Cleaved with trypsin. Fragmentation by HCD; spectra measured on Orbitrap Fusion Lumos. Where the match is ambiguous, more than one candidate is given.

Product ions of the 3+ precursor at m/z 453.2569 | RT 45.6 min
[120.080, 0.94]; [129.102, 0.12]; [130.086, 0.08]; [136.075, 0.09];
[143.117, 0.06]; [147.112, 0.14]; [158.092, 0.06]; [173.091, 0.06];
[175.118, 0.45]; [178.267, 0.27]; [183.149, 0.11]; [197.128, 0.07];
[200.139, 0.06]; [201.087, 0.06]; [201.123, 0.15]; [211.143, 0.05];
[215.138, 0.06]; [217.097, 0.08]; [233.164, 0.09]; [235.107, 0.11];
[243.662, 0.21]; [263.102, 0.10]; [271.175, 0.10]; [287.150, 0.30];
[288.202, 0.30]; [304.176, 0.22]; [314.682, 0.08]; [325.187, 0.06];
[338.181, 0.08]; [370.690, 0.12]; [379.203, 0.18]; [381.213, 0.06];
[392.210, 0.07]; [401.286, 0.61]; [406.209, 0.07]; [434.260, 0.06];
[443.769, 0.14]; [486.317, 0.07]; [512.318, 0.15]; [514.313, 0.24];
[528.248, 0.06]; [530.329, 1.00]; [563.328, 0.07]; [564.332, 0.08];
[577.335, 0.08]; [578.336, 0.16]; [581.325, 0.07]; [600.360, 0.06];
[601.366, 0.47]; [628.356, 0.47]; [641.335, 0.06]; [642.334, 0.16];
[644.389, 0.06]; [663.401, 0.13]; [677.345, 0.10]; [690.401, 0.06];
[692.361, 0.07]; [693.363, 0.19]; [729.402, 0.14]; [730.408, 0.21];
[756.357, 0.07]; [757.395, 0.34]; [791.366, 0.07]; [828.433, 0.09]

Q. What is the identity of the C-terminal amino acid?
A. The residue is arginine (R).

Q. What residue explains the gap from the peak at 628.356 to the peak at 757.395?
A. The separation is 129.039, consistent with glutamate (E) at residue mass 129.043.

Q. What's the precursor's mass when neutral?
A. 1356.749 Da, which is the difference m/z − 1.00728 multiplied by 3.

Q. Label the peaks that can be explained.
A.
y1+ +R	175.118
y2+ +L	288.202
y3+ +I	401.286
y4+ +E	530.329
y5+ +A	601.366
y6+ +E	730.408
b2+ +FR	304.176
b4+ +PL	514.313
b5+ +N	628.356
b5++	314.682
b6+ +E	757.395
b6++	379.203
b7+ +A	828.433
y1-NH3+	158.092
y2-NH3+	271.175
y4-H2O+	512.318
b2-NH3+	287.150
b6-NH3++	370.690
b7-NH3++	406.209
a4+	486.317
a5+	600.360
a6+	729.402
internal EA-CO	173.091
internal PL-CO	183.149
internal EA	201.087
internal PL	211.143
internal PLN	325.187
imm. F	120.080

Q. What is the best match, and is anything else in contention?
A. FRPLNEAEILR
Conf.: high, 99%

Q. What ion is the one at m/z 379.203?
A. m/z 379.203 is assigned as b6++, that is, the first 6 residues (FRPLNE), charge 2+.

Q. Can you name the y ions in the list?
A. y1, y2, y3, y4, y5 and y6.

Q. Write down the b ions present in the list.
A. b2, b4, b5, b6 and b7.